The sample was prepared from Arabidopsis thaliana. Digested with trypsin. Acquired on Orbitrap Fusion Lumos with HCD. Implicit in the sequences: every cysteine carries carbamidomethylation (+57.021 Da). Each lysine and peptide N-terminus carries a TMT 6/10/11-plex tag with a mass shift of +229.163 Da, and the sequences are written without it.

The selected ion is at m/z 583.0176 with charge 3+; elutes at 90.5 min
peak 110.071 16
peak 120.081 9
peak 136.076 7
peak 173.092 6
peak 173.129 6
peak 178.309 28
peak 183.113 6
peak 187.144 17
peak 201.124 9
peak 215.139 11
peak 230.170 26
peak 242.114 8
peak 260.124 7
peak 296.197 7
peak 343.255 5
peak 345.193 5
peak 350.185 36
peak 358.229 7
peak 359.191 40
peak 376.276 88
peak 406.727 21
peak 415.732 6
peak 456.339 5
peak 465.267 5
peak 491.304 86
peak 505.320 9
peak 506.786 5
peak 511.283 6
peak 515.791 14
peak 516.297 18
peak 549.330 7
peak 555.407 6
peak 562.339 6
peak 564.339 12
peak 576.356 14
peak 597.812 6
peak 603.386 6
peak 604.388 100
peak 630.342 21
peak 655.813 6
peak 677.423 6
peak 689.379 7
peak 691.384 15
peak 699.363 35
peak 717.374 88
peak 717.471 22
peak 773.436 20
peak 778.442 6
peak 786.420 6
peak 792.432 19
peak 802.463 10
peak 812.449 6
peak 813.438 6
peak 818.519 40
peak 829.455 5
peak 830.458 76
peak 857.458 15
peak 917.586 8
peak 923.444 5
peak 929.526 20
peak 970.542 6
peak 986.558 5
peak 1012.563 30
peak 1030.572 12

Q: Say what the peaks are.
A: 376.276 is y1 +K | 491.304 is y2 +D | 604.388 is y3 +L | 717.471 is y4 +L | 818.519 is y5 +T | 917.586 is y6 +V | 358.229 is b1 +Q | 516.297 is b3 +SA | 630.342 is b4 +N | 717.374 is b5 +S | 830.458 is b6 +L | 929.526 is b7 +V | 1030.572 is b8 +T | 699.363 is b5-H2O | 812.449 is b6-H2O | 813.438 is b6-NH3 | 1012.563 is b8-H2O | 689.379 is a5 | 802.463 is a6 | 173.129 is int(SL-CO) | 183.113 is int(SL-H2O) | 187.144 is int(TL-CO) | 201.124 is int(SL) | 215.139 is int(TL) | 230.170 is intact tag

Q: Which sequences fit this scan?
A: QSANSLVTLLDK (99%)

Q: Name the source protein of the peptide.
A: Apyrase 1 (APY1, Q9SQG2), residues 120 to 131; number of other genes with the same peptide: 4.